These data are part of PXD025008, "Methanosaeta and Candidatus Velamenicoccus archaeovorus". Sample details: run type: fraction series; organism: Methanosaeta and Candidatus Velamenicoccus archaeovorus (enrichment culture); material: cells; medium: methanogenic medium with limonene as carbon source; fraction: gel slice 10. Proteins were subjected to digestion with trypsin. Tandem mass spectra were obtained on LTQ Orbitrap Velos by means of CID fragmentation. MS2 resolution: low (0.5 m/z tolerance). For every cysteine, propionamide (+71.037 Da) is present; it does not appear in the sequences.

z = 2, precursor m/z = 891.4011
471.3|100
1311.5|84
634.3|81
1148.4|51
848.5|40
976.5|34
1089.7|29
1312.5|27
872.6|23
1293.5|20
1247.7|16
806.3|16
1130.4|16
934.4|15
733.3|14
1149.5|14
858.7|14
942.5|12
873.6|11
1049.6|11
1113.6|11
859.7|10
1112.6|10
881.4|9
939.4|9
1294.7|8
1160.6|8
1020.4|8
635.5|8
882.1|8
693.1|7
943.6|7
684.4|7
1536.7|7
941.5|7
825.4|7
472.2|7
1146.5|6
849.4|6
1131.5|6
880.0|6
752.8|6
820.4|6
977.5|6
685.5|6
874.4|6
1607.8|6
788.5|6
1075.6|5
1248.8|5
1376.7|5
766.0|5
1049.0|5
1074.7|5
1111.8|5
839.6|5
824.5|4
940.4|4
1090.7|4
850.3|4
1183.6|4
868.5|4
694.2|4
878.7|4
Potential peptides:
1. M[Oxidation]EEESALQDVYPGAAR | very strong, 99%
Chemical formula: C74H116N20O29S
Explained intensity: 73%
Bond coverage: 11 of 15
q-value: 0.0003
Measured neutral mass: 1780.788 Da
Stretches of unproven order: M1-E3, P12-A14
Peak assignments:
| m/z | ion |
|---|---|
| 471.3 | y5 |
| 472.2 | y5 iso1 |
| 634.3 | y6 |
| 635.5 | y6 iso1 |
| 693.1 | b6 |
| 694.2 | b6 iso1 |
| 733.3 | y7 |
| 788.5 | b7-H2O |
| 806.3 | b7 |
| 848.5 | y8 |
| 849.4 | y8 iso1 |
| 934.4 | b8 |
| 976.5 | y9 |
| 977.5 | y9 iso1 |
| 1049.6 | b9 |
| 1089.7 | y10 |
| 1090.7 | y10 iso1 |
| 1130.4 | b10-H2O |
| 1148.4 | b10 |
| 1149.5 | b10 iso1 |
| 1160.6 | y11 |
| 1247.7 | y12 |
| 1248.8 | y12 iso1 |
| 1293.5 | b11-H2O |
| 1294.7 | b11-H2O iso1 |
| 1311.5 | b11 |
| 1312.5 | b11 iso1 |
| 1376.7 | y13 |
| 1536.7 | b14 |
| 1607.8 | b15 |